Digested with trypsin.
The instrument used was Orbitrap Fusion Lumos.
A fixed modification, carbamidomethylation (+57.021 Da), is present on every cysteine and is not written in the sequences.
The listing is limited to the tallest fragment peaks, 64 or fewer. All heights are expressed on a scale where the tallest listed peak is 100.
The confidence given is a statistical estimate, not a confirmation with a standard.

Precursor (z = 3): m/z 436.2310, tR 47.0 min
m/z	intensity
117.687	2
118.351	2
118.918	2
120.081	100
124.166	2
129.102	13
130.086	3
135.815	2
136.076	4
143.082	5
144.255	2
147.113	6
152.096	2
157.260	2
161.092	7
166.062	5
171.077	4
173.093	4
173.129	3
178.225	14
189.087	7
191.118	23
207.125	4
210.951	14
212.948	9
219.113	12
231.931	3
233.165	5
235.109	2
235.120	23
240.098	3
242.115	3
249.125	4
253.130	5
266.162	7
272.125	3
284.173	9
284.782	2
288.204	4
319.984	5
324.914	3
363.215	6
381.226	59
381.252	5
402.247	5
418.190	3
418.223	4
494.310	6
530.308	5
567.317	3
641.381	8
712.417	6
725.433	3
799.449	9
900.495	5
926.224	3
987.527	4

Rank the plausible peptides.
1. FATSTSAFIPHK 0.99

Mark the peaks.
  147.113 y1
  284.173 y2
  381.226 y3
  191.118 y3^2
  494.310 y4
  641.381 y5
  712.417 y6
  799.449 y7
  900.495 y8
  987.527 y9
  219.113 b2
  129.102 y1-H2O
  130.086 y1-NH3
  266.162 y2-H2O
  363.215 y3-H2O
  161.092 int(TS-CO)
  171.077 int(TS-H2O)
  173.093 int(AT)
  189.087 int(TS)
  207.125 int(PH-CO)
  235.120 int(PH)
  120.081 imm F

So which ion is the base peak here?
m/z 120.081 is identified as imm F, representing the immonium ion of phenylalanine.

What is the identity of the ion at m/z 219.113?
The ion b2 accounts for m/z 219.113: the first 2 residues (FA), charge 1+.

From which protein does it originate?
Rhoptry neck protein 2 (PBANKA_1315700, A0A509APP0), residues 1388 to 1399.